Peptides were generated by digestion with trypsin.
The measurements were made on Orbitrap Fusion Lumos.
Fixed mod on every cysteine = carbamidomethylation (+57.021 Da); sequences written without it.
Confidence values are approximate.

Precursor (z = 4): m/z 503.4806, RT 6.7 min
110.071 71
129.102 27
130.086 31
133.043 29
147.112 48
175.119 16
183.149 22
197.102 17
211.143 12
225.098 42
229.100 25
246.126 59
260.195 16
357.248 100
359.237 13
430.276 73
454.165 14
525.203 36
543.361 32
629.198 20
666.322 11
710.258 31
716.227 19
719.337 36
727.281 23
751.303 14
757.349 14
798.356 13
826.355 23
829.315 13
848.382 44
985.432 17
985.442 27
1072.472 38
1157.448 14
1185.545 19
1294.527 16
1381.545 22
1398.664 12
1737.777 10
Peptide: CLSHDGGVLSHESCDPLK, probability 99%
Modified residues: only the fixed ones; Calculated mass: 2009.8935 Da; Share of listed intensity explained: 66%; Bonds covered: 12 of 17; Precursor neutral mass: 2009.893 Da; Residues whose order the peaks leave open: C1-L2, S3-H4, S13-D15
Identified fragments: imm. H at 110.071, y(1)-H2O+ at 129.102, y(1)-NH3+ at 130.086, a(1)+ at 133.043, y(1)+ at 147.112, PL-CO internal at 183.149, SH-CO internal at 197.102, PL internal at 211.143, SH internal at 225.098, a(2)+ at 246.126, y(2)+ at 260.195, y(3)+ at 357.248, y(6)+ at 719.337, b(7)+ at 727.281, y(14)++ at 757.349, a(8)+ at 798.356, b(8)+ at 826.355, y(7)+ at 848.382, y(8)+ at 985.442, y(9)+ at 1072.472, y(10)+ at 1185.545, y(13)+ at 1398.664, y(16)+ at 1737.777
Probably mixed in: GGSHDAPENTLAAIR (3+, m/z 503.59): y(1)+ at 175.119, y(3)+ at 359.237, y(4)+ at 430.276, b(5)+ at 454.165, b(6)+ at 525.203, y(5)+ at 543.361, b(8)+ at 751.303